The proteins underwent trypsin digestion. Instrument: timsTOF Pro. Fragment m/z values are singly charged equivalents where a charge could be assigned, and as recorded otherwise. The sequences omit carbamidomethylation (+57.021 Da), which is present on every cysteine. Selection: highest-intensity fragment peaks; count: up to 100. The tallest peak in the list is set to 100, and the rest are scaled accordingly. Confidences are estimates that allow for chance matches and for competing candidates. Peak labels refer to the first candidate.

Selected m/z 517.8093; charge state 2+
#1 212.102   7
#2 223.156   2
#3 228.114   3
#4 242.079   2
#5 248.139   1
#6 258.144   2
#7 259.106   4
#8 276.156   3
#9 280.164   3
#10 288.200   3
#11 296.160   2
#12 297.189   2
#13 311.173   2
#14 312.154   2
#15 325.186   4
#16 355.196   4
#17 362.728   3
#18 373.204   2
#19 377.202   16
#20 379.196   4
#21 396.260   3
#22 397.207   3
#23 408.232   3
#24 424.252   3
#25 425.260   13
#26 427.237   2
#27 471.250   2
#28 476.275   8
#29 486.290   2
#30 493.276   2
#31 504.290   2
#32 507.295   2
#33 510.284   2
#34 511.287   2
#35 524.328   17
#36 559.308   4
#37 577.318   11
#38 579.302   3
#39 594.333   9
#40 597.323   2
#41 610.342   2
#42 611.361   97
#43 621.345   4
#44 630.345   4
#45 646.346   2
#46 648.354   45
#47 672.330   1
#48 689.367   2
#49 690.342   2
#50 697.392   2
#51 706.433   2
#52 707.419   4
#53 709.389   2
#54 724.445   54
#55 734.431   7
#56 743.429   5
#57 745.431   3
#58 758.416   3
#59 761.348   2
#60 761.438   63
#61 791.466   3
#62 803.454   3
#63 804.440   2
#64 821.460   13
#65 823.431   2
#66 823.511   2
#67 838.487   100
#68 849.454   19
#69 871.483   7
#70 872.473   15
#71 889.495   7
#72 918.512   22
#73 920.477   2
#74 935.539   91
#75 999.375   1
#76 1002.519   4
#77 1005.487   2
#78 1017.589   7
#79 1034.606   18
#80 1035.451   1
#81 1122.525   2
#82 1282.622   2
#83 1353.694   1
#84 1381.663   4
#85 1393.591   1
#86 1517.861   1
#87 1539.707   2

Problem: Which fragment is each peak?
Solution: 288.200 [y2 +LR], 425.260 [y3 +H], 524.328 [y4 +V], 611.361 [y5 +S], 724.445 [y6 +I], 362.728 [y6^2], 838.487 [y7 +N], 935.539 [y8 +P], 311.173 [b3 +VPN], 424.252 [b4 +I], 511.287 [b5 +S], 408.232 [y3-NH3], 594.333 [y5-NH3], 706.433 [y6-H2O], 707.419 [y6-NH3], 821.460 [y7-NH3], 918.512 [y8-NH3], 493.276 [b5-H2O], 396.260 [a4], 1034.606 [precursor], 212.102 [int PN], 325.186 [int PNI]

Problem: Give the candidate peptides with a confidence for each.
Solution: VPNISVHLR [0.99]

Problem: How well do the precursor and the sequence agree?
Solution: The theoretical m/z is 517.8089, which gives an error of +0.8 ppm.

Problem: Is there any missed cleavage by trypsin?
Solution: No missed cleavages.

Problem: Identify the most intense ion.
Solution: The peak at m/z 838.487 is y7: the last 7 residues (NISVHLR), charge 1+.